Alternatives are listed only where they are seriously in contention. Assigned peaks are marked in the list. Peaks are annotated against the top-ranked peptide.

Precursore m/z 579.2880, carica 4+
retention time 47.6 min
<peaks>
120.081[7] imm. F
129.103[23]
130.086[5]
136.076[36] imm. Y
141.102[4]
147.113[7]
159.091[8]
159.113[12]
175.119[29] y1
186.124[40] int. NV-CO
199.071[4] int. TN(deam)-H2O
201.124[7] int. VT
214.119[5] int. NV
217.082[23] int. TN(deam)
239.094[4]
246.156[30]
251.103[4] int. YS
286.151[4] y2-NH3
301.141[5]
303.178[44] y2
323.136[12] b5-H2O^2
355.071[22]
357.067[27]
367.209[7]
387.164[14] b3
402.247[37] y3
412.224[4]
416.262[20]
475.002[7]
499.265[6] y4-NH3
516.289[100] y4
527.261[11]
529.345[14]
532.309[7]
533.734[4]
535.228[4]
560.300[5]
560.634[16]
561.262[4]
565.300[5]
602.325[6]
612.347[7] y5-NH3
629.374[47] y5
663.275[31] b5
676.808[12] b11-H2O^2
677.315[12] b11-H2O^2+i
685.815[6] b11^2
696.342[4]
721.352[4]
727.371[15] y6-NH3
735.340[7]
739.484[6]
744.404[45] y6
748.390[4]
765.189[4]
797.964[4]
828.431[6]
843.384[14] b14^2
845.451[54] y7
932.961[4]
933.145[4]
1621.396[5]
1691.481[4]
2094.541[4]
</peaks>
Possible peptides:
* RDDFEKLTN(deam)YSVTDLNVQR (0.99)
Theoretical neutral mass: 2313.1237 Da
Precursor error: -0.3 ppm
Cleavages seen: 10 of 18
Organism: Homo sapiens
Precursor neutral mass: 2313.123 Da
Order not shown by the fragments: R1-D3, F4-E5, K6-S11

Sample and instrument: Taxon: Homo sapiens. Protease used: trypsin. The fragments were produced by HCD.